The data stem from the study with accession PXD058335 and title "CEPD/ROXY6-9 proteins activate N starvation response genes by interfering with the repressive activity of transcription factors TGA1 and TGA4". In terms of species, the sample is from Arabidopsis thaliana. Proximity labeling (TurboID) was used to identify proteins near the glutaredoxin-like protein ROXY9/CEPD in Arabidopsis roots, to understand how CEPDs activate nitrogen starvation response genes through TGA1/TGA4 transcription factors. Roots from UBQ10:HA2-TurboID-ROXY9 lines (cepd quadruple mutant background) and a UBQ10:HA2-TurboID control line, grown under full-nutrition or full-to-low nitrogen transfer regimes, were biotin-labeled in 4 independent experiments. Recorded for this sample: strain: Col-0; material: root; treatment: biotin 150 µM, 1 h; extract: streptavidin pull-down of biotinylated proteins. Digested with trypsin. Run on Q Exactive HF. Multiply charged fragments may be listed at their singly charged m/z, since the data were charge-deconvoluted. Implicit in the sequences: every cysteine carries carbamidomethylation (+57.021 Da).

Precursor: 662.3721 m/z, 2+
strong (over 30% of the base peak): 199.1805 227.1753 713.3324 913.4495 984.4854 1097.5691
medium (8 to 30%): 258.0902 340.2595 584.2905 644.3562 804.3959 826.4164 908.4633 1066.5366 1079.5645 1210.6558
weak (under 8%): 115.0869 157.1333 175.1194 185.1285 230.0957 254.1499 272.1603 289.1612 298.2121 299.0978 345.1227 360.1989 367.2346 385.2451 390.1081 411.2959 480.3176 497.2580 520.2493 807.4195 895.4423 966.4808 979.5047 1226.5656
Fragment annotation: 175.1194 [y(1) +R], 289.1612 [y(2) +N], 360.1989 [y(3) +A], 497.2580 [y(4) +H], 584.2905 [y(5) +S], 713.3324 [y(6) +E], 826.4164 [y(7) +I], 913.4495 [y(8) +S], 984.4854 [y(9) +A], 1097.5691 [y(10) +L], 1210.6558 [y(11) +L], 227.1753 [b(2) +IL], 340.2595 [b(3) +L], 411.2959 [b(4) +A], 895.4423 [y(8)-H2O], 966.4808 [y(9)-H2O], 1079.5645 [y(10)-H2O], 480.3176 [b(5)-H2O], 199.1805 [a(2)], 157.1333 [internal LA-CO], 185.1285 [internal LA], 254.1499 [internal LAS-H2O], 272.1603 [internal LAS], 298.2121 [internal LLA], 385.2451 [internal LLAS]
Assignment: ILLASIESHANR
Probability: 0.99
Mods: none | Share of listed intensity explained: 84% | Bond coverage: 11 of 11 | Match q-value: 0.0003 | Neutral mass: 1322.730 Da | Residues the ladder does not order: none